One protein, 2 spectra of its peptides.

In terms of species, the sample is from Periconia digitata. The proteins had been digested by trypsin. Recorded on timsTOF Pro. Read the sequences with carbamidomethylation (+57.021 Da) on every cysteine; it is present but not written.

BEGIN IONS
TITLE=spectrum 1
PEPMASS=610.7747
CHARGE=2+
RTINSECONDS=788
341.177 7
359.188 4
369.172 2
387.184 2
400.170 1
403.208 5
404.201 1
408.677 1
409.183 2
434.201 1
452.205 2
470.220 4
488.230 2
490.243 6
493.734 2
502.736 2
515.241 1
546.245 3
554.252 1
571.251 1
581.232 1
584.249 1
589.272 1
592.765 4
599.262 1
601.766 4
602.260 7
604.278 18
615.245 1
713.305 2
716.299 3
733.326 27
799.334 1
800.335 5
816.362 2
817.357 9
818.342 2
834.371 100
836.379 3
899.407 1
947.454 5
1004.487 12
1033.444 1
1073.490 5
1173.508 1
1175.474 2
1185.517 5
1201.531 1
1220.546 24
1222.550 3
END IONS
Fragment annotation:
- 834.371: y7
- 733.326: y6
- 1220.546: precursor
- 604.278: y5
- 1004.487: y9
- 817.357: y7-NH3
- 602.260: precursor-NH3++
- 490.243: y4
- 403.208: y3
- 947.454: y8
- 800.335: b8-H2O
- 1073.490: y10-H2O
- 359.188: a4
- 601.766: precursor-H2O++
- 470.220: b5-H2O
- 716.299: y6-NH3
- 816.362: y7-H2O
- 493.734: y9-H2O++
- 488.230: b5
- 387.184: b4
- 369.172: b4-H2O
- 818.342: b8
- 502.736: y9++
- 409.183: y7-NH3++
- 713.305: b7-H2O
- 599.262: b6-H2O
- 408.677: y7-H2O++
Suggested sequence: ESGITENSPMR, 99%

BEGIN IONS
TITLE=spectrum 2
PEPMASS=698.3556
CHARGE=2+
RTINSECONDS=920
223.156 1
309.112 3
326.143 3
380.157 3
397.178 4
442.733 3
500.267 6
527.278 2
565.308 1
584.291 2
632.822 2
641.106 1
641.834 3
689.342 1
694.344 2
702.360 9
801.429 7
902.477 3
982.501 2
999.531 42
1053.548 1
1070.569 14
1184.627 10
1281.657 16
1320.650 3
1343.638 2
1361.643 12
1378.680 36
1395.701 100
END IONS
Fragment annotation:
- 1395.701: precursor
- 999.531: y8
- 1281.657: y11
- 1070.569: y9
- 702.360: y5
- 801.429: y6
- 500.267: y8++
- 397.178: b4
- 380.157: b4-NH3
- 309.112: b3-NH3
- 902.477: y7
- 442.733: y7-H2O++
- 326.143: b3
- 584.291: y10-NH3++
- 527.278: y9-NH3++
- 632.822: y11-NH3++
- 694.344: b7
- 982.501: y8-NH3
- 1053.548: y9-NH3
- 689.342: precursor-H2O++
- 565.308: y4
Suggested sequence: NPNAPTVHLNYR, 99%

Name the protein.
coproporphyrinogen oxidase (PDIGIT_LOCUS3961, A0A9W4U8T4).

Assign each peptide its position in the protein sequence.
ESGITENSPMR (112-122), NPNAPTVHLNYR (223-234).

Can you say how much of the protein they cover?
23 of 428 amino acid residues (5%).